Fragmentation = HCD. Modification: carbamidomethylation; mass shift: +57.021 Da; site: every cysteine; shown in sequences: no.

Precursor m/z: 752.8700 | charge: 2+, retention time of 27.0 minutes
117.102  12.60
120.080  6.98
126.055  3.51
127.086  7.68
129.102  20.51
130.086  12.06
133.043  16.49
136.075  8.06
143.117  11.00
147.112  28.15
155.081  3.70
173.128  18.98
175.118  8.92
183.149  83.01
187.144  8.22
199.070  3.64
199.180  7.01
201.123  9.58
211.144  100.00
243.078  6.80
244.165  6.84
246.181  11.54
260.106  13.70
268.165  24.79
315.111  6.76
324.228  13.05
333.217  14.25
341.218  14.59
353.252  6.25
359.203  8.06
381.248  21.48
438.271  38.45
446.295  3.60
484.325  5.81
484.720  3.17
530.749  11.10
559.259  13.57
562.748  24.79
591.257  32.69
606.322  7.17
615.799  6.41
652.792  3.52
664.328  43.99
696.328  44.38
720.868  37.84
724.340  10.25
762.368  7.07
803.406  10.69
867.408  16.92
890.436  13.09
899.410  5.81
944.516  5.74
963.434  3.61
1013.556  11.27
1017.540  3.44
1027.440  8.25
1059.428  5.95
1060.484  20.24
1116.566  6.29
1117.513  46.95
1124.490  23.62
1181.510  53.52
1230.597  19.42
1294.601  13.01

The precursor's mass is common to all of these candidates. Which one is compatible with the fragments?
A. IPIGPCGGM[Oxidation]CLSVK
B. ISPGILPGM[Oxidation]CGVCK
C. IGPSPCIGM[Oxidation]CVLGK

A.

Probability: 99%
Peak assignments:
ion	m/z
b2	211.14
a2	183.15
y11	1181.51
y11-CH4SO	1117.51
y13²⁺	696.33
y13-CH4SO²⁺	664.33
precursor-CH4SO²⁺	720.87
y11²⁺	591.26
y1	147.11
PIG internal	268.17
y10²⁺	562.75
y10	1124.49
b4	381.25
y1-H2O	129.10
y10-CH4SO	1060.48
y12-CH4SO	1230.60
LS-CO internal	173.13
y8	867.41
imm C(cam)	133.04
y3	333.22
y11-CH4SO²⁺	559.26
b3	324.23
y12	1294.60
y1-NH3	130.09
y2	246.18
y10-CH4SO²⁺	530.75
y8-CH4SO	803.41
LS internal	201.12
y9	1027.44
GP-CO internal	127.09
y5	606.32
GPC internal	315.11
a4	353.25
b10	1059.43
b9	899.41
GP internal	155.08
y9-CH4SO	963.43
y4	446.30